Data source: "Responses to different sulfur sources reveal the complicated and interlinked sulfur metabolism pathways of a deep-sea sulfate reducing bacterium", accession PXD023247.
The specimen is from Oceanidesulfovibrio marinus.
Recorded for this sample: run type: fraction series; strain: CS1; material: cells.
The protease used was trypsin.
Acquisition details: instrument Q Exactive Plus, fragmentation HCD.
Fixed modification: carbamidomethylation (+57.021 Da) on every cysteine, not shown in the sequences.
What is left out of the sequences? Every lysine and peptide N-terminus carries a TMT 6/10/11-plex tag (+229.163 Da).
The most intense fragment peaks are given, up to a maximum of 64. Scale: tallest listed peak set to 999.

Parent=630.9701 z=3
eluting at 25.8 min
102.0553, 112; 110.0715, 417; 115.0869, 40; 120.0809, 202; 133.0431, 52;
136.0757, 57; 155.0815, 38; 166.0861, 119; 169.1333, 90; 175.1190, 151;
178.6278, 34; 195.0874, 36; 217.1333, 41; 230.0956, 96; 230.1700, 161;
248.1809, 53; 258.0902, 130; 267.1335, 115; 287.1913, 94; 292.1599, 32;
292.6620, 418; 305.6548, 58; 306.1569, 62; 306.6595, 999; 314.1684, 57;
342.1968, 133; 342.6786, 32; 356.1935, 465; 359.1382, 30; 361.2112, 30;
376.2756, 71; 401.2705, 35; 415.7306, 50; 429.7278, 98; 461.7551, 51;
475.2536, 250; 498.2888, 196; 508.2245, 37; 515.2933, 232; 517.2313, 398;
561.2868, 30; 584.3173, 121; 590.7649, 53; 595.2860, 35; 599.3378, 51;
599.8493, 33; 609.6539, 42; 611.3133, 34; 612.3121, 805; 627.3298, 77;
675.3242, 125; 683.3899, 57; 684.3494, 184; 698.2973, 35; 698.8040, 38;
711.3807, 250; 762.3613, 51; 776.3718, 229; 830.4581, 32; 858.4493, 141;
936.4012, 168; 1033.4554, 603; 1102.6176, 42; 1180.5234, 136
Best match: MNHVFPCTCPTAAR
Match probability: 0.99
Error: -0.9 ppm; Matched intensity: 71%; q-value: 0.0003; Order taken from the database: P10-A13
Peak annotations: b3^2 at 306.6595, b3 at 612.3121, y9 at 1033.4554, b4^2 at 356.1935, imm H at 110.0715, y9^2 at 517.2313, b2 at 475.2536, b4 at 711.3807, y5 at 515.2933, y7 at 776.3718, imm F at 120.0809, y8 at 936.4012, intact tag at 230.1700, y1 at 175.1190, b5 at 858.4493, y10 at 1180.5234, int(PC) at 258.0902, y6 at 675.3242, a3 at 584.3173, b5^2 at 429.7278, int(PC-28) at 230.0956, a4 at 683.3899, y10^2 at 590.7649, imm C(cam) at 133.0431, y9-18^2 at 508.2245, b3-17 at 595.2860, a5 at 830.4581, int(PCT) at 359.1382, b1 at 361.2112